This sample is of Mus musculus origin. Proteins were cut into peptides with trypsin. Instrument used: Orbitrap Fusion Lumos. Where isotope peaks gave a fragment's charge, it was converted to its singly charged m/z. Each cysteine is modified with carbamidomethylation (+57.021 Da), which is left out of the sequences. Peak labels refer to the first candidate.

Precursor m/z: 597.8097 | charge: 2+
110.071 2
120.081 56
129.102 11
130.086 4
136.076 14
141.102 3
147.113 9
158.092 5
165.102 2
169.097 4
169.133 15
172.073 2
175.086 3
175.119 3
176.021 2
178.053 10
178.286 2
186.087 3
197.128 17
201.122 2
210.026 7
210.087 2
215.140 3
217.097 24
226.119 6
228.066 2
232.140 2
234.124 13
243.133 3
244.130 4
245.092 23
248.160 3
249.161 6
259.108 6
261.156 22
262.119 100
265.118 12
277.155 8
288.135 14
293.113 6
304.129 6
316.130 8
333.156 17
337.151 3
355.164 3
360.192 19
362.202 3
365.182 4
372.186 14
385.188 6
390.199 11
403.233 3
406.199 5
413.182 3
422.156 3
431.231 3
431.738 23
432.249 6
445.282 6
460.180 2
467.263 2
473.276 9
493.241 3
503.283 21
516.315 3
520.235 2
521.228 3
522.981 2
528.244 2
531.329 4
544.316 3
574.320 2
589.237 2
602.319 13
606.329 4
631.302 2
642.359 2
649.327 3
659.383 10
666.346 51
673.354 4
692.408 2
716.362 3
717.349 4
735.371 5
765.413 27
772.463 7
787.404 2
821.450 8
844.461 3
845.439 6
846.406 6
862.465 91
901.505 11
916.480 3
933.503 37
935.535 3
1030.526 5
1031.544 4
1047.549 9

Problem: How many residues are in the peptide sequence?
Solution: 10 amino acid residues.

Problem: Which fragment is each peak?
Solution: 147.113 (y1 +K), 261.156 (y2 +N), 390.199 (y3 +E), 503.283 (y4 +L), 666.346 (y5 +Y), 765.413 (y6 +V), 862.465 (y7 +P), 431.738 (y7^2+), 933.503 (y8 +A), 1047.549 (y9 +N), 262.119 (b2 +FN), 333.156 (b3 +A), 129.102 (y1-18), 130.086 (y1-17), 244.130 (y2-17), 372.186 (y3-18), 844.461 (y7-18), 845.439 (y7-17), 916.480 (y8-17), 1030.526 (y9-17), 245.092 (b2-17), 316.130 (b3-17), 413.182 (b4-17), 234.124 (a2), 141.102 (int. AP-28), 158.092 (int. NA-28), 169.097 (int. AP), 169.133 (int. PV-28), 186.087 (int. NA), 197.128 (int. PV), 215.140 (int. LE-28), 243.133 (int. LE), 249.161 (int. YL-28), 277.155 (int. YL), 360.192 (int. PVY), 406.199 (int. YLE), 431.231 (int. APVY), 473.276 (int. PVYL), 602.319 (int. PVYLE), 716.362 (int. PVYLEN), 120.081 (imm F), 136.076 (imm Y)

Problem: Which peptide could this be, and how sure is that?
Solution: FNAPVYLENK, very strong, 99%

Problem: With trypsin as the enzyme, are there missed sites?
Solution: No missed sites.

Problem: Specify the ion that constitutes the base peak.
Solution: Assignment for m/z 262.119: b2, i.e. the first 2 residues (FN), charge 1+.